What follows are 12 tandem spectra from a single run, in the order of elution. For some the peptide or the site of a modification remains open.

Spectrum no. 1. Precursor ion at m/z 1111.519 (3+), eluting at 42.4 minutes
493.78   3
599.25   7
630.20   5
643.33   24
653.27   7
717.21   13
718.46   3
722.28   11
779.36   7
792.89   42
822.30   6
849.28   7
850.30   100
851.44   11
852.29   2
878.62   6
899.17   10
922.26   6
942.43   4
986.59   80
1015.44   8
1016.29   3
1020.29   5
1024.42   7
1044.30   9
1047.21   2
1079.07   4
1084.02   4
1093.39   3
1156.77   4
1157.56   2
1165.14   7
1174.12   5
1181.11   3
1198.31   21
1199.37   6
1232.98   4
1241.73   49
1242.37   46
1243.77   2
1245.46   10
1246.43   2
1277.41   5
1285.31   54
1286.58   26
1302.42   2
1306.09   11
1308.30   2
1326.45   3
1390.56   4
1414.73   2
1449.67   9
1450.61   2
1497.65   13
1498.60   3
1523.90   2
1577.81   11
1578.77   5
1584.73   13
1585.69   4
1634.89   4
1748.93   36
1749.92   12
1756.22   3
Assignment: (+229.16)-GPP(+15.99)GPAGAP(+15.99)GPQGFQGNP(+15.99)GEP(+15.99)GEP(+15.99)GVSGPMGP(+15.99)R (50%) or (+229.16)-GP(+15.99)PGPAGAP(+15.99)GPQGFQGNP(+15.99)GEP(+15.99)GEP(+15.99)GVSGPM(+15.99)GPR (15%)
These differ only in where the modification sits.
Fragment ions under the best match:
m/z 493.78: y_10++
m/z 630.20: y_6
m/z 643.33: y_13++
m/z 717.21: y_7
m/z 722.28: b_6
m/z 779.36: b_7
m/z 792.89: y_16++
m/z 850.30: b_8 or y_17++
m/z 878.62: y_18++
m/z 942.43: y_19++
m/z 986.59: y_10
m/z 1020.29: b_10
m/z 1024.42: b_20++
m/z 1044.30: y_21++
m/z 1165.14: b_23-H2O++
m/z 1174.12: b_23++
m/z 1232.98: y_25-H2O++
m/z 1241.73: y_25++
m/z 1245.46: b_12
m/z 1246.43: b_12 iso1
m/z 1277.41: y_26++
m/z 1285.31: y_13
m/z 1302.42: b_13
m/z 1306.09: y_27++
m/z 1414.73: y_14
m/z 1449.67: b_14
m/z 1450.61: b_14 iso1
m/z 1523.90: y_32++
m/z 1577.81: b_15
m/z 1578.77: b_15 iso1
m/z 1584.73: y_16
m/z 1585.69: y_16 iso1
m/z 1634.89: b_16
m/z 1748.93: b_17
m/z 1749.92: b_17 iso1

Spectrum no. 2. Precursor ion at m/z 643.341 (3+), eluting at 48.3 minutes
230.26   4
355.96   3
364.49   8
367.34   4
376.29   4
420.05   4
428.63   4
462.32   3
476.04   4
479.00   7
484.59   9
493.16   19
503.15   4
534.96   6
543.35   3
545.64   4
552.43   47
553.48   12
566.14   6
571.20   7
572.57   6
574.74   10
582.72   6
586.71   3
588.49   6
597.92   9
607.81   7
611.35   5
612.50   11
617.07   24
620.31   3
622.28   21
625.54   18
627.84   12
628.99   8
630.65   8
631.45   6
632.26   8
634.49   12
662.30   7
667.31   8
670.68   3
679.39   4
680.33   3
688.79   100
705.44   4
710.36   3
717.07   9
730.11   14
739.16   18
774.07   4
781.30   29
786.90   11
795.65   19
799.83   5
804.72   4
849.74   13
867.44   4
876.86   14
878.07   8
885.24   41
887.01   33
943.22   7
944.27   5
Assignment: (+229.16)-HGFRQEYLDTLYR picked at isotope +1 (98%)
Modified residues: a TMT 6/10/11-plex tag on the N-terminus | Theoretical neutral mass: 1925.9951 Da | Protein: Eukaryotic translation initiation factor 3 subunit E (EIF3E, P60228) | Species: Homo sapiens
Fragment ions:
m/z 364.49: b_4++
m/z 367.34: b_1
m/z 493.16: b_6++ or b_10+++
m/z 543.35: a_3
m/z 552.43: y_4
m/z 553.48: y_4 iso1
m/z 571.20: b_3
m/z 574.74: b_7++
m/z 630.65: b_8++
m/z 667.31: y_5
m/z 688.79: b_9++
m/z 710.36: b_4-NH3
m/z 730.11: b_10-H2O++
m/z 739.16: b_10++
m/z 781.30: y_12++
m/z 795.65: b_11++
m/z 876.86: b_12++

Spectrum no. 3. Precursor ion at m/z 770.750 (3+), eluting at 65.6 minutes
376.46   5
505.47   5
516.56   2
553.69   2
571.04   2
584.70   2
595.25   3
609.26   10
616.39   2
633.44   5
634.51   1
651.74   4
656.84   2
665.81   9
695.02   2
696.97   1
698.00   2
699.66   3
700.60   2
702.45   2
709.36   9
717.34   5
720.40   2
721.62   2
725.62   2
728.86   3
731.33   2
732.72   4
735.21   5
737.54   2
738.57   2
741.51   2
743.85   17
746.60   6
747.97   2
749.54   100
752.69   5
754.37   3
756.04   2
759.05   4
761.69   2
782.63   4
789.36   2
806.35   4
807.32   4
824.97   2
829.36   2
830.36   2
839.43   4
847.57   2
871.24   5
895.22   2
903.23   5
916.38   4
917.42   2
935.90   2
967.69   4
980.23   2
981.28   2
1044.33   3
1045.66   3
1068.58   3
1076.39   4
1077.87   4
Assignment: (+229.16)-REGSFPQGQLSM(+15.99)LQEK(+229.16) picked at isotope +1 (80%) or (+229.16)-REGSFPQ(+0.98)GQLSM(+15.99)LQEK(+229.16) (10%) or (+229.16)-REGSFPQGQ(+0.98)LSM(+15.99)LQEK(+229.16) (5%)
Deamidation and a 13C precursor both add about 1 Da.
Protein: Alpha-mannosidase 2 (MAN2A1, Q16706) | Species: Homo sapiens
Fragment ions under the best match:
m/z 376.46: y_1
m/z 505.47: y_2
m/z 609.26: b_9++
m/z 633.44: y_3
m/z 634.51: y_3 iso1
m/z 665.81: b_10++
m/z 709.36: b_11++
m/z 743.85: y_11-H2O++ or y_11-NH3++
m/z 746.60: y_4
m/z 752.69: y_11++
m/z 782.63: b_12++
m/z 903.23: b_14++
m/z 967.69: b_15++

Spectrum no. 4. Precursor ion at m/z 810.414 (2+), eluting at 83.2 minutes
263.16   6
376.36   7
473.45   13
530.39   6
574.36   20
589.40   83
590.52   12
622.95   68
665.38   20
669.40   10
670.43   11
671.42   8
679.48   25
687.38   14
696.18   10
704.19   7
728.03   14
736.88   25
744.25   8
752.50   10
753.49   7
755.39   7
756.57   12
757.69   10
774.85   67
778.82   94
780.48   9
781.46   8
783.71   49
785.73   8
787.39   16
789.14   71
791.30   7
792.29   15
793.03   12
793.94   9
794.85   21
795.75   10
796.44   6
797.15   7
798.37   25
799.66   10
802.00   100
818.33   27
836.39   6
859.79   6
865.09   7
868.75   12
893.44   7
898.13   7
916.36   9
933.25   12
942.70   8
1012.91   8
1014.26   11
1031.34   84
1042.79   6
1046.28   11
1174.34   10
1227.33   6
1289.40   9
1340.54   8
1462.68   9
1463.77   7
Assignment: (+229.16)-TNEIDNDGRIPF (99%)
Modified residues: a TMT 6/10/11-plex tag on the N-terminus | Theoretical neutral mass: 1618.8154 Da | Protein: Ankyrin repeat domain-containing protein 50 (ANKRD50, Q9ULJ7) | Species: Homo sapiens | Peptide ends: one end was not made by the enzyme
Fragment ions:
m/z 263.16: y_2
m/z 376.36: y_3
m/z 574.36: b_3
m/z 589.40: y_5
m/z 590.52: y_5 iso1
m/z 622.95: b_9++
m/z 669.40: b_4-H2O
m/z 679.48: b_10++
m/z 687.38: b_4
m/z 704.19: y_6
m/z 728.03: b_11++
m/z 818.33: y_7
m/z 916.36: b_6
m/z 933.25: y_8
m/z 1014.26: b_7-NH3
m/z 1031.34: b_7
m/z 1046.28: y_9
m/z 1227.33: b_9-NH3
m/z 1289.40: y_11
m/z 1340.54: b_10-NH3

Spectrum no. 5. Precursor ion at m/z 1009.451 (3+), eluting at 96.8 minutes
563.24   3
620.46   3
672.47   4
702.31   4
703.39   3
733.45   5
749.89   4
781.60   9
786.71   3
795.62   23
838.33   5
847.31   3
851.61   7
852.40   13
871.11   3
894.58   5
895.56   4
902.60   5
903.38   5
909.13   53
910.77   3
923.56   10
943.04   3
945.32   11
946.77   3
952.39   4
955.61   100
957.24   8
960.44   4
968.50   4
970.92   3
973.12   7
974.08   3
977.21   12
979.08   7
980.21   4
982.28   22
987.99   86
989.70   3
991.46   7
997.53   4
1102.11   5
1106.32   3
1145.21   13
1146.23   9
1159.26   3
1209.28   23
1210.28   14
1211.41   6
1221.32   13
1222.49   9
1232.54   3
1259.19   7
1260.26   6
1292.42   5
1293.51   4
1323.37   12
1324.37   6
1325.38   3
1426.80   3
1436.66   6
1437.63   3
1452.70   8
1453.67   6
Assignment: (+229.16)-GYLGINC(+57.02)VDAC(+57.02)HLNPC(+57.02)ENM(+15.99)GAC(+57.02)VR picked at isotope +1 (95%)
Modified residues: a TMT 6/10/11-plex tag on the N-terminus, carbamidomethylation on C7, carbamidomethylation on C11, carbamidomethylation on C16, oxidation on M19 and carbamidomethylation on C22 | Theoretical neutral mass: 3024.3336 Da | Protein: Cadherin EGF LAG seven-pass G-type receptor 1 (CELSR1, Q9NYQ6) | Species: Homo sapiens
Fragment ions:
m/z 563.24: b_3
m/z 733.45: b_5
m/z 795.62: b_12++
m/z 847.31: b_6
m/z 852.40: b_13++
m/z 909.13: b_14++
m/z 952.39: y_8
m/z 957.24: b_15++
m/z 960.44: y_16++
m/z 1106.32: b_8
m/z 1209.28: y_10
m/z 1210.28: y_10 iso1
m/z 1221.32: b_9
m/z 1222.49: b_9 iso1
m/z 1292.42: b_10
m/z 1293.51: b_10 iso1
m/z 1323.37: y_11
m/z 1324.37: y_11 iso1
m/z 1436.66: y_12
m/z 1437.63: y_12 iso1
m/z 1452.70: b_11
m/z 1453.67: b_11 iso1

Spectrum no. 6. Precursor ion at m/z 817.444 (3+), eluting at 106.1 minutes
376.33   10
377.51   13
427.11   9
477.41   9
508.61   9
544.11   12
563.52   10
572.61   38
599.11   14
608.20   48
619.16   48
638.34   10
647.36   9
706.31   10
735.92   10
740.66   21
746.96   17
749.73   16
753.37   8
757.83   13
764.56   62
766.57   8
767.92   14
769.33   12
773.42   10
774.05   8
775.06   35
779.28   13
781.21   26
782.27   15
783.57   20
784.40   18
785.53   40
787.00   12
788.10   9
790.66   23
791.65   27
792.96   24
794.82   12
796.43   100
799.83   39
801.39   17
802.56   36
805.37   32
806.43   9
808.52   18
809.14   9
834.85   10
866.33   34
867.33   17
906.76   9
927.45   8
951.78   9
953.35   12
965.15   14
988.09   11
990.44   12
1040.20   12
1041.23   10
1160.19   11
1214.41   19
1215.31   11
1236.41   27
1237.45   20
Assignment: (+229.16)-LW(+15.99)AHVYAGAPVSSPEYTK(+229.16) (65%) or (+229.16)-LWAH(+15.99)VYAGAPVSSPEYTK(+229.16) (5%)
These differ only in where the modification sits.
Fragment ions under the best match:
m/z 572.61: b_8++
m/z 608.20: b_9++
m/z 619.16: y_9++
m/z 647.36: b_10-H2O++
m/z 753.37: b_4
m/z 769.33: y_4
m/z 792.96: b_13++
m/z 799.83: y_13++
m/z 866.33: y_5
m/z 867.33: y_5 iso1
m/z 953.35: y_6 or y_16++
m/z 1040.20: y_7
m/z 1214.41: b_9
m/z 1215.31: b_9 iso1
m/z 1236.41: y_9
m/z 1237.45: y_9 iso1

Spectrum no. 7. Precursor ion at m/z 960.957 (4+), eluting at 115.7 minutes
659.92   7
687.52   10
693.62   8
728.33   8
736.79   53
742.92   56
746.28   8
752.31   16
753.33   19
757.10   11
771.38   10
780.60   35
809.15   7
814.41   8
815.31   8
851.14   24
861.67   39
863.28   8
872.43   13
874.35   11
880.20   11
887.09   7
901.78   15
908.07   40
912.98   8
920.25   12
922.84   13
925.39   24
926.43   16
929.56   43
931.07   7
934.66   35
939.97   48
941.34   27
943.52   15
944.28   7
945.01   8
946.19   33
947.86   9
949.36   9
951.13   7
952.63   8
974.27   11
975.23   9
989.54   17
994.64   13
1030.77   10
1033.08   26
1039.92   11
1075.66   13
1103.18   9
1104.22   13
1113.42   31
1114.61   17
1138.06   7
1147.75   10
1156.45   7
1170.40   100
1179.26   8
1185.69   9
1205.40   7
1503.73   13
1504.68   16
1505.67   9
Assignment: (+229.16)-DIASTPHELYRN(+0.98)DYATM(+15.99)LPDSTEIDQDTINR (55%) or (+229.16)-DIASTPHELYR(+0.98)NDYATM(+15.99)LPDSTEIDQDTINR (15%)
These differ only in where the modification sits.
Fragment ions under the best match:
m/z 659.92: b_15+++
m/z 693.62: b_16+++
m/z 728.33: y_6-H2O
m/z 746.28: y_6
m/z 752.31: y_13++
m/z 757.10: b_11++
m/z 809.15: y_14++
m/z 814.41: b_6
m/z 861.67: y_7
m/z 974.27: y_8
m/z 1039.92: b_16++
m/z 1104.22: b_17-H2O++
m/z 1113.42: b_17++
m/z 1503.73: y_13

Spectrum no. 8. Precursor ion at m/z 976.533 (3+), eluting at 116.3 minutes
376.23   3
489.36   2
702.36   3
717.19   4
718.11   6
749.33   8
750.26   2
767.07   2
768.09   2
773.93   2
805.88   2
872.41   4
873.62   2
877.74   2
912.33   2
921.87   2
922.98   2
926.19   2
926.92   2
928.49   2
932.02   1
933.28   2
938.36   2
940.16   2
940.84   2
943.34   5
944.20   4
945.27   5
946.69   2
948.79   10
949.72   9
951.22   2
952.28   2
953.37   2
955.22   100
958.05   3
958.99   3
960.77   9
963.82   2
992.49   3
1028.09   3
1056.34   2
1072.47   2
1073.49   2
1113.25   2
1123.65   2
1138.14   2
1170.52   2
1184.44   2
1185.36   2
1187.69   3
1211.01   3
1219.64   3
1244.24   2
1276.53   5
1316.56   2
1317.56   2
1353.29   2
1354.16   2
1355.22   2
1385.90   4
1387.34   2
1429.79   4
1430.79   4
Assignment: (+229.16)-M(+15.99)EFENK(+229.16)EDLSGTQAGLNVIK(+229.16) picked at isotope +1 (98%)
Modified residues: a TMT 6/10/11-plex tag on the N-terminus, oxidation on M1, a TMT 6/10/11-plex tag on K6 and a TMT 6/10/11-plex tag on K20 | Theoretical neutral mass: 2925.5726 Da | Protein: Cilia- and flagella-associated protein 298 (CFAP298, P57076) | Species: Homo sapiens
Fragment ions:
m/z 376.23: y_1
m/z 489.36: y_2
m/z 702.36: y_4
m/z 749.33: b_8++
m/z 872.41: y_6
m/z 928.49: b_12++
m/z 992.49: b_13++
m/z 1028.09: b_14++
m/z 1219.64: b_18++
m/z 1429.79: y_12
m/z 1430.79: y_12 iso1

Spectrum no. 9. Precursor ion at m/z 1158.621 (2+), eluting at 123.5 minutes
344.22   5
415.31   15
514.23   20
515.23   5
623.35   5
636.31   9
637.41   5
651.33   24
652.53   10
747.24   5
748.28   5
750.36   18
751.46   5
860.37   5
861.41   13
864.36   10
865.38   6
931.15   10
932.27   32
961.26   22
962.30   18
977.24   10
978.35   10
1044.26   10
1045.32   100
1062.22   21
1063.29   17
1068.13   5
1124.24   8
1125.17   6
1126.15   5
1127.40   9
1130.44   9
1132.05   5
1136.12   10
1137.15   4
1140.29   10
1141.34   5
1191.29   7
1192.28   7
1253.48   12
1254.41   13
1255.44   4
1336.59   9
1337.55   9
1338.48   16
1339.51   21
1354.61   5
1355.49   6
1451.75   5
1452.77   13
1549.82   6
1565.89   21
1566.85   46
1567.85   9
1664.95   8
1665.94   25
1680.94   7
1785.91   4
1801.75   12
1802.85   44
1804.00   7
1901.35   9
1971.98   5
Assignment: (+229.16)-NAVHVNLFETPVEAQYVR picked at isotope +1 (80%) or (+229.16)-NAVHVN(+0.98)LFETPVEAQYVR (10%) or (+229.16)-NAVHVNLFETPVEAQ(+0.98)YVR (5%)
Deamidation and a 13C precursor both add about 1 Da.
Protein: Lactadherin (MFGE8, Q08431) | Species: Homo sapiens
Fragment ions under the best match:
m/z 344.22: b_1
m/z 415.31: b_2
m/z 514.23: b_3
m/z 515.23: b_3 iso1
m/z 623.35: a_4
m/z 636.31: y_5
m/z 651.33: b_4
m/z 747.24: y_6-H2O
m/z 750.36: b_5
m/z 751.46: b_5 iso1
m/z 864.36: y_7 or b_6
m/z 961.26: y_8
m/z 977.24: b_7
m/z 1045.32: y_9-NH3
m/z 1062.22: y_9 or b_17-H2O++
m/z 1124.24: b_8
m/z 1125.17: b_8 iso1
m/z 1253.48: b_9
m/z 1336.59: b_10-H2O
m/z 1337.55: b_10-NH3
m/z 1338.48: y_11
m/z 1354.61: b_10
m/z 1565.89: y_13
m/z 1664.95: y_14
m/z 1801.75: y_15
m/z 1971.98: y_17

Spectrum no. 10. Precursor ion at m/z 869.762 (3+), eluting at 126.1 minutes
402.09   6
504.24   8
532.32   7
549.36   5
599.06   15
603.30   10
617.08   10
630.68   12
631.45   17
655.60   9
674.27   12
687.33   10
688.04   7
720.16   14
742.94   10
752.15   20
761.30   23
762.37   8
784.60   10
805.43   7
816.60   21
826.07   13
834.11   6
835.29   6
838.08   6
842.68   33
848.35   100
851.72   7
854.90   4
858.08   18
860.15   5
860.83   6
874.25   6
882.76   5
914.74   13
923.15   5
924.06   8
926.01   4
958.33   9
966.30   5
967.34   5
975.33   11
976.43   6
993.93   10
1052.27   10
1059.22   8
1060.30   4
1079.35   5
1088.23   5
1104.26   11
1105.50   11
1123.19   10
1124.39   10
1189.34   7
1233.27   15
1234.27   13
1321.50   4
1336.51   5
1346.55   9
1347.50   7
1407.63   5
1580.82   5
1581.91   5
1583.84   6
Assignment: (+229.16)-NSTPFM(+15.99)AEHLEETLSAVTNNR picked at isotope +1 (80%) or (+229.16)-NSTP(+15.99)FMAEHLEETLSAVTNNR picked at isotope +1 (15%)
These differ only in where the modification sits.
Protein: Eukaryotic translation initiation factor 4E transporter (EIF4ENIF1, Q9NRA8) | Species: Homo sapiens
Fragment ions under the best match:
m/z 504.24: y_4 or a_3
m/z 603.30: y_5
m/z 617.08: y_11++
m/z 630.68: b_9++
m/z 674.27: y_6
m/z 687.33: b_10++
m/z 752.15: b_11++
m/z 761.30: y_7
m/z 762.37: y_7 iso1
m/z 816.60: b_12++
m/z 842.68: y_15++
m/z 858.08: b_13-H2O++ or b_13-NH3++
m/z 874.25: y_8
m/z 914.74: b_14-NH3++ or b_14-H2O++
m/z 975.33: y_9
m/z 976.43: y_9 iso1
m/z 1052.27: b_17++
m/z 1079.35: y_19-H2O++
m/z 1088.23: y_19++
m/z 1104.26: y_10
m/z 1105.50: b_8-H2O
m/z 1123.19: b_8 or y_20-H2O++
m/z 1233.27: y_11
m/z 1234.27: y_11 iso1
m/z 1346.55: y_12
m/z 1347.50: y_12 iso1

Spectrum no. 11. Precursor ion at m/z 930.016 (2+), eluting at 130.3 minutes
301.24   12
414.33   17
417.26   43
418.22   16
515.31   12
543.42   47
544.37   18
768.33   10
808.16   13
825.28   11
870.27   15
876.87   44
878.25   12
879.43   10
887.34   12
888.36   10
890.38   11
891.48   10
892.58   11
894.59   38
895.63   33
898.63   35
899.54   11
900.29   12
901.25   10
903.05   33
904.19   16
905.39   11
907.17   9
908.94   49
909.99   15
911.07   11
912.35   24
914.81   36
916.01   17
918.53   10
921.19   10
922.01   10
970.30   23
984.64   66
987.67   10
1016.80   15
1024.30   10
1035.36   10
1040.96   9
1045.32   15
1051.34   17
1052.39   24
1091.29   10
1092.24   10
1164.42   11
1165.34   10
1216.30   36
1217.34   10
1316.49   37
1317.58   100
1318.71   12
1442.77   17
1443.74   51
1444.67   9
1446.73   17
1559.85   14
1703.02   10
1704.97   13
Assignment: (+229.16)-ALEPQGLLLYN(+0.98)GNAR (99%)
Modified residues: a TMT 6/10/11-plex tag on the N-terminus and deamidation on N11 | Theoretical neutral mass: 1858.0152 Da | Protein: Agrin (AGRN, O00468) | Species: Homo sapiens
Fragment ions:
m/z 301.24: b_1
m/z 414.33: b_2
m/z 417.26: y_4
m/z 418.22: y_4 iso1
m/z 515.31: a_3
m/z 543.42: b_3
m/z 544.37: b_3 iso1
m/z 768.33: b_5
m/z 825.28: b_6
m/z 921.19: parent-H2O++
m/z 1316.49: y_12
m/z 1442.77: b_11

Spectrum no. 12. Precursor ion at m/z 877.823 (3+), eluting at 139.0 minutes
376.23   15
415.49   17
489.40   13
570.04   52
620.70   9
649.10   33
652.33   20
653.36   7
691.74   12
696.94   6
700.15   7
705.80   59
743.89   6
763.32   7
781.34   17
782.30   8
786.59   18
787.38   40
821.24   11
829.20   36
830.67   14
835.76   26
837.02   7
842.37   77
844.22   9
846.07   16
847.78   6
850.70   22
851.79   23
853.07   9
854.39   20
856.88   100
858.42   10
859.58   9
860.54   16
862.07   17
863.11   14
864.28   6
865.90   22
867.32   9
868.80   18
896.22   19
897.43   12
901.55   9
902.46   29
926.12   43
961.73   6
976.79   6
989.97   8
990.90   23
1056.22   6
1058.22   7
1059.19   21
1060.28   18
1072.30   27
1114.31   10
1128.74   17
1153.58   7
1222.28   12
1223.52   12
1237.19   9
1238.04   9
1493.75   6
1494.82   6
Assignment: (+229.16)-K(+229.16)IEPPDTGLYYDEYLK(+229.16) (99%)
Modified residues: a TMT 6/10/11-plex tag on the N-terminus, a TMT 6/10/11-plex tag on K1 and a TMT 6/10/11-plex tag on K16 | Theoretical neutral mass: 2630.4452 Da | Protein: Nucleobindin-2 (NUCB2, P80303) | Species: Homo sapiens | Peptide ends: one end was not made by the enzyme
Fragment ions:
m/z 376.23: y_1
m/z 570.04: b_6++
m/z 649.10: b_8++
m/z 652.33: y_3
m/z 653.36: y_3 iso1
m/z 700.15: b_2
m/z 705.80: b_9++
m/z 763.32: y_4-H2O
m/z 781.34: y_4
m/z 782.30: y_4 iso1
m/z 787.38: b_10++
m/z 829.20: b_3
m/z 844.22: y_12-H2O++
m/z 853.07: y_12++
m/z 868.80: b_11++
m/z 896.22: y_5
m/z 901.55: y_13++
m/z 926.12: b_12++ or b_4
m/z 1059.19: y_6
m/z 1060.28: y_6 iso1
m/z 1072.30: b_14++
m/z 1128.74: b_15++
m/z 1222.28: y_7
m/z 1493.75: y_10
m/z 1494.82: y_10 iso1

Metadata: The biological material was derived from Homo sapiens. Digest: trypsin. Fragmentation was carried out by CID, with Orbitrap Fusion as the instrument. The fragment scans are low resolution (about ±0.5 m/z).